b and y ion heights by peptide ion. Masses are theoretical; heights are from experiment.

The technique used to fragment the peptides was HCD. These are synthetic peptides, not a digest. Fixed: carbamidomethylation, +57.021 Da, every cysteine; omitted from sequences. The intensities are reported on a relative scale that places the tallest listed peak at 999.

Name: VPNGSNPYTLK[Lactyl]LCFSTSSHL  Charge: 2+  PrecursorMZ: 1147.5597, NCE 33
197.128 381 [b2]
269.161 999 [y2]
311.171 331 [b3]
356.193 321 [y3]
368.193 436 [b4]
443.225 637 [y4]
455.225 258 [b5]
544.273 393 [y5]
569.268 639 [b6]
631.305 634 [y6]
778.373 458 [y7]

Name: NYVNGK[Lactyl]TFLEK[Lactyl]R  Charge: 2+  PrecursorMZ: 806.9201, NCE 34
175.119 352 [y1]
278.114 486 [b2]
375.235 302 [y2]
377.182 374 [b3]
504.278 171 [y3]
617.362 127 [y4]
764.430 312 [y5]
865.478 566 [y6]
1065.594 171 [y7]
1122.615 481 [y8]
1236.658 999 [y9]
1335.727 387 [y10]

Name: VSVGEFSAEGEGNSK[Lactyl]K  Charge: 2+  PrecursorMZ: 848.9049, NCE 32
147.113 452 [y1]
187.108 725 [b2]
286.176 44 [b3]
343.198 263 [b4]
347.229 257 [y2]
434.261 283 [y3]
472.240 197 [b5]
548.304 89 [y4]
605.325 753 [y5]
613.288 44 [y11 2+]
619.309 67 [b6]
677.810 20 [y12 2+]
706.320 116 [y13 2+]
734.368 191 [y6]
755.855 105 [y14 2+]
777.378 44 [b8]
791.389 999 [y7]
799.371 19 [y15 2+]
906.420 27 [b9]
920.432 421 [y8]
991.469 600 [y9]
1078.501 930 [y10]
1225.570 676 [y11]
1350.581 8 [b14]
1354.612 166 [y12]
1411.634 433 [y13]
1510.702 9 [y14]
1597.734 7 [y15]

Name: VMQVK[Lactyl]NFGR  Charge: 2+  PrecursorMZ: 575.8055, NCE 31
175.119 681 [y1]
231.116 311 [b2]
232.140 159 [y2]
347.188 50 [y5 2+]
359.175 318 [b3]
379.209 157 [y3]
396.722 19 [y6 2+]
458.243 77 [b4]
460.751 79 [y7 2+]
493.252 438 [y4]
526.271 109 [y8 2+]
658.359 16 [b5]
693.368 560 [y5]
792.436 683 [y6]
920.495 999 [y7]
1051.535 178 [y8]

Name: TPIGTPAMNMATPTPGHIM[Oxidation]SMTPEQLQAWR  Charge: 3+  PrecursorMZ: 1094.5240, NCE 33
175.119 522 [y1]
199.108 713 [b2]
312.192 309 [b3]
361.198 117 [y2]
369.213 540 [b4]
432.235 196 [y3]
470.261 446 [b5]
560.294 167 [y4]
801.437 167 [y6]
949.456 280 [y16 2+]
1027.532 999 [y8]
1048.506 177 [y18 2+]
1099.030 200 [y19 2+]
1128.580 405 [y9]
1257.090 119 [y22 2+]
1259.620 194 [y10]
1346.652 375 [y11]
1493.688 183 [y12]
1606.772 114 [y13]

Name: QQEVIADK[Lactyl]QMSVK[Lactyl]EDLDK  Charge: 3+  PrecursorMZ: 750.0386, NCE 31
147.113 218 [y1]
188.116 20 [y3 2+]
257.124 181 [b2]
262.140 600 [y2]
310.150 42 [y5 2+]
375.224 157 [y3]
386.167 165 [b3]
485.235 518 [b4]
490.251 428 [y4]
492.753 37 [b8 2+]
503.259 171 [y8 2+]
556.783 94 [b9 2+]
598.320 180 [b5]
619.293 434 [y5]
622.303 234 [b10 2+]
669.357 350 [b6]
784.384 242 [b7]
790.380 28 [y12 2+]
819.409 942 [y6]
882.440 155 [y14 2+]
918.478 257 [y7]
937.446 109 [b15 2+]
984.500 25 [b8]
1005.510 999 [y8]
1136.550 315 [y9]
1243.599 104 [b10]
1264.609 83 [y10]

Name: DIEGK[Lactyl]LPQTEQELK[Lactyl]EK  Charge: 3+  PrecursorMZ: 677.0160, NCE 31
147.113 815 [y1]
229.118 999 [b2]
276.155 378 [y2]
358.161 162 [b3]
423.732 44 [y6 2+]
476.271 164 [y3]
488.253 62 [y7 2+]
527.774 53 [b9 2+]
589.356 178 [y4]
615.298 389 [b5]
651.333 570 [y10 2+]
718.398 481 [y5]
728.383 282 [b6]
777.388 7 [b13 2+]
825.435 47 [b7]
836.444 190 [y13 2+]
846.457 421 [y6]
941.968 60 [b15 2+]
953.494 16 [b8]
957.507 101 [y15 2+]
975.499 178 [y7]
1076.547 295 [y8]
1301.658 289 [y10]
1414.742 11 [y11]